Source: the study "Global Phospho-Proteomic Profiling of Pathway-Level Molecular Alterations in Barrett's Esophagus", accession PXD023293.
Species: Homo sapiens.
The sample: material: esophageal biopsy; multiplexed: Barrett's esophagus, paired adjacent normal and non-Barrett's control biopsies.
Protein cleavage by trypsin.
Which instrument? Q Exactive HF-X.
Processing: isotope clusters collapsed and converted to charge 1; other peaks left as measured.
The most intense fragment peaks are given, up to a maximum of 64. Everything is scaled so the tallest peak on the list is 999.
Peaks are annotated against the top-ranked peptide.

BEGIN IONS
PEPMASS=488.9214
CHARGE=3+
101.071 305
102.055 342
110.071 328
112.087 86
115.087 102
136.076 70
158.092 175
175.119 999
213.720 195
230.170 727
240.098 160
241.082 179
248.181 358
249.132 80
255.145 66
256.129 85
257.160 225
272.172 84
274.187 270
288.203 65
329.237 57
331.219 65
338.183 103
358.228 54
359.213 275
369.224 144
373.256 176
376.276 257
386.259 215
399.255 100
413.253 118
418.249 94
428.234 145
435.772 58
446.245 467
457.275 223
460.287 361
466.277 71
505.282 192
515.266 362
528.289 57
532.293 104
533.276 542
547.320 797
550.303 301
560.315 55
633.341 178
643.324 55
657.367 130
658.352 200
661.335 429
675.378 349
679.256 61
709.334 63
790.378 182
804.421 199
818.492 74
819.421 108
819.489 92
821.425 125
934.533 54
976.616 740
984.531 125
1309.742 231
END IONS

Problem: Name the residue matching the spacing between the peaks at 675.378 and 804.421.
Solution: That is a gap of 129.043, so it matches glutamate (E) (residue mass 129.043).

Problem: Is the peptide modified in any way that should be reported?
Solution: Yes, record a TMT 6/10/11-plex tag on the N-terminus.

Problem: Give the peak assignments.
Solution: 175.119 y1, 547.320 y5, 230.170 cleaved tag, 533.276 b3, 446.245 b2, 661.335 b4, 515.266 b3-H2O, 460.287 y4, 675.378 y6, 102.055 imm E, 101.071 imm Q, 359.213 b1, 274.187 y2, 257.160 y2-NH3, 658.352 y6-NH3, 804.421 y7, 505.282 a3, 790.378 b5, 633.341 a4, 373.256 y3, 158.092 y1-NH3, 428.234 b2-H2O, 657.367 y6-H2O, 418.249 a2, 112.087 imm R-NH3, 331.219 a1, 643.324 b4-H2O

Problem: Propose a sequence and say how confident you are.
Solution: [+229.1629]-ESSQEQSSVVR [high]

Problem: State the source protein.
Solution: Kallikrein-6 (KLK6, Q92876), residues 81 to 91.

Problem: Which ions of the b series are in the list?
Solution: b1, b2, b3, b4 and b5.

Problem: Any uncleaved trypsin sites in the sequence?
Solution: None were missed.